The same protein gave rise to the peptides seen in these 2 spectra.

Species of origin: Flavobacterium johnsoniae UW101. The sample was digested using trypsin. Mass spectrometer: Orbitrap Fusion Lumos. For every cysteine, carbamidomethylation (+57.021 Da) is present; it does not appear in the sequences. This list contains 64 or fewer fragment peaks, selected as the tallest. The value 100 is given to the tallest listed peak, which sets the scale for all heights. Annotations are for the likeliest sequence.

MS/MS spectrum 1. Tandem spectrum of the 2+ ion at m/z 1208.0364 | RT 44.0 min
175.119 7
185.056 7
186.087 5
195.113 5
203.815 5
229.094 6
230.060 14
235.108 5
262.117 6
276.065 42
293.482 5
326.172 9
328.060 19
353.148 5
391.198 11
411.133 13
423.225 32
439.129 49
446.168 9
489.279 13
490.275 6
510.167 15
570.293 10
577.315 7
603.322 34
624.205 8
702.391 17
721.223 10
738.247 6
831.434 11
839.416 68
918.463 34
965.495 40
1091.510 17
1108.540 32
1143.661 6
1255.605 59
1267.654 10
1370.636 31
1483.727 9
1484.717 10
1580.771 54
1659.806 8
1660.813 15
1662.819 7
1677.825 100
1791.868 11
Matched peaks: 175.119 (y1), 489.279 (y4), 603.322 (y5), 702.391 (y6), 831.434 (y7), 918.463 (y8), 1108.540 (y9), 1255.605 (y10), 1370.636 (y11), 1483.727 (y12), 1580.771 (y13), 1677.825 (y14), 839.416 (y14++), 1791.868 (y15), 276.065 (b2), 439.129 (b3), 510.167 (b4), 624.205 (b5), 738.247 (b6), 1091.510 (y9-NH3), 1659.806 (y14-H2O), 1660.813 (y14-NH3), 721.223 (b6-NH3), 411.133 (a3), 186.087 (int AN), 195.113 (int PP), 229.094 (int NN), 235.108 (int YA), 326.172 (int PLD), 423.225 (int PPLD), 570.293 (int PPLDF)
What it could be: {"CDYANNPPLDFW[Trp->Kynurenin]SEVNSNLR": 0.90}

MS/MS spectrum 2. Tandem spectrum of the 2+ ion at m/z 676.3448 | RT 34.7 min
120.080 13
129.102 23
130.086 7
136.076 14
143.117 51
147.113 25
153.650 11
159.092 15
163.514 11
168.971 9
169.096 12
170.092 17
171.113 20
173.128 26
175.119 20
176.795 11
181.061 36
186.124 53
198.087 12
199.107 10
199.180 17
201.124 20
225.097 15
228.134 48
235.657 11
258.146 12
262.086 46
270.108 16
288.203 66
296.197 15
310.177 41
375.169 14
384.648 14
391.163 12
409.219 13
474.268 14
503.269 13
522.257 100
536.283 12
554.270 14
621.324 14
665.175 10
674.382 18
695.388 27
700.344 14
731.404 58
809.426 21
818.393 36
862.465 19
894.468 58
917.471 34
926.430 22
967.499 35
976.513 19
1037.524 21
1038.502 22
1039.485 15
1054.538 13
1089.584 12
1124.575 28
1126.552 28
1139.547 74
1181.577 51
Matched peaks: 175.119 (y1), 288.203 (y2), 474.268 (y4), 674.382 (y6), 731.404 (y7), 894.468 (y8), 1037.524 (y9), 1181.577 (y11), 171.113 (b2), 228.134 (b3), 554.270 (y10-NH3++), 143.117 (a2), 258.146 (int GSL), 136.076 (imm(Y))
What it could be: {"AVGSE[Methyl]YGSLADLR": 0.90}

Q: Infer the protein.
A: Candidate alpha glycosidase Glycoside hydrolase family 13 (Fjoh_1208, A5FKN4).

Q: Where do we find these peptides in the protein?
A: AVGSEYGSLADLR (108-120), CDYANNPPLDFWSEVNSNLR (204-223).

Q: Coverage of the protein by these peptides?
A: Residue count: 33 covered of 1038 total (3%).